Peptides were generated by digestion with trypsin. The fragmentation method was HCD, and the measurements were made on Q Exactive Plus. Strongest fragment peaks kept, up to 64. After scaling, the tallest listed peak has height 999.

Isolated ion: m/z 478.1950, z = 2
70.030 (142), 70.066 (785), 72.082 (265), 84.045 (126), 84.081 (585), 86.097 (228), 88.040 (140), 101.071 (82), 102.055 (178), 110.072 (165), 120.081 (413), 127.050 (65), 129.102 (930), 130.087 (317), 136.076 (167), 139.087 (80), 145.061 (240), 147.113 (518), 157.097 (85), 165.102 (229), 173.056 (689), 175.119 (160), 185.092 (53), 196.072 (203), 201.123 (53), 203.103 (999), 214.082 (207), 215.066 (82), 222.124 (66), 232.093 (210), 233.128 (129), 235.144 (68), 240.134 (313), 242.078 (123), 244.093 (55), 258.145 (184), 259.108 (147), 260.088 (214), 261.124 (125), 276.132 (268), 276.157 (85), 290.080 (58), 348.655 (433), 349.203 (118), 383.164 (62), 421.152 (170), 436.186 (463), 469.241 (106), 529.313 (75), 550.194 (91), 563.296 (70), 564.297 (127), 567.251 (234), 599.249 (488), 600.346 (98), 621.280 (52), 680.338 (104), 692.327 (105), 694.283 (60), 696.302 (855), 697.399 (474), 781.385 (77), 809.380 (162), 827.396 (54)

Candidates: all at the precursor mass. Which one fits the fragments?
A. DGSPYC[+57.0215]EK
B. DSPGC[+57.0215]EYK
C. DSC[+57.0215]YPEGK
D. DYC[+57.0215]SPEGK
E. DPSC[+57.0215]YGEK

(A)
Looking at matched b and y ions, we get 8 for A, 2 for B, 1 for C, 1 for D and 2 for E.

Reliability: 0.99
Marked peaks:
147.113,y1 +K
276.157,y2 +E
436.186,y3 +C[+57.0215]
599.249,y4 +Y
696.302,y5 +P
348.655,y5 2+
173.056,b2 +DG
260.088,b3 +S
129.102,y1-H2O
130.087,y1-NH3
258.145,y2-H2O
383.164,y6-H2O 2+
242.078,b3-H2O
88.040,a1
145.061,a2
232.093,a3
157.097,internal SP-CO
185.092,internal SP
233.128,internal PY-CO
261.124,internal PY
290.080,internal C[+57.0215]E
421.152,internal PYC[+57.0215]
550.194,internal PYC[+57.0215]E
70.066,immonium P
84.045,immonium E-H2O
84.081,immonium K-NH3
102.055,immonium E
136.076,immonium Y